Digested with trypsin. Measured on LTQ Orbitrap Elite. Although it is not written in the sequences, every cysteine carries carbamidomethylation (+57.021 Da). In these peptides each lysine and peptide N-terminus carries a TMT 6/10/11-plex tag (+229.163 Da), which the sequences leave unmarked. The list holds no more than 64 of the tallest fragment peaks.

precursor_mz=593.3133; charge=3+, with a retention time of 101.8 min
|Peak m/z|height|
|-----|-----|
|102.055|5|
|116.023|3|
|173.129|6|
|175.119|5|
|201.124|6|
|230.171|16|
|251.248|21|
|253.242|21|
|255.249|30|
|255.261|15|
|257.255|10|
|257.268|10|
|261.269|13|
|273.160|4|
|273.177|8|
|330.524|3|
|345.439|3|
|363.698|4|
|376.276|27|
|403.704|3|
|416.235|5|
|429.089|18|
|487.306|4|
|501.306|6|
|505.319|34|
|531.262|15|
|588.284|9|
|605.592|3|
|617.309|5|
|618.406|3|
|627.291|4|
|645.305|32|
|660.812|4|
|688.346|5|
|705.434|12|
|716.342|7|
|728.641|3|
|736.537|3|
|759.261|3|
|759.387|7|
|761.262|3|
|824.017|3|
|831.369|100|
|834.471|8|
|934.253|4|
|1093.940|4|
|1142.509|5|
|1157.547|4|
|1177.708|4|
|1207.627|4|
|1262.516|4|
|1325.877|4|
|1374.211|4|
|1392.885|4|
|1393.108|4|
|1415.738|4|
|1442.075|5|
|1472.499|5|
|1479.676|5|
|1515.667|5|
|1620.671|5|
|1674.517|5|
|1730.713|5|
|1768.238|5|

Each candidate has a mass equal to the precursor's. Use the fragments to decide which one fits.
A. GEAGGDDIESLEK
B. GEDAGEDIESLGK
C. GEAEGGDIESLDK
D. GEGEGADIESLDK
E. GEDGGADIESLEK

E, namely GEDGGADIESLEK.

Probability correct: 0.99
Assignments: 102.06: E immonium, 173.13: int(SL-CO), 201.12: int(SL), 230.17: intact tag, 376.28: y1, 416.24: b2, 487.31: y2-H2O, 505.32: y2, 531.26: b3, 588.28: b4, 617.31: a5, 618.41: y3, 627.29: b5-H2O, 645.31: b5, 688.35: a6, 705.43: y4, 716.34: b6, 831.37: b7, 834.47: y5, 1142.51: b10-H2O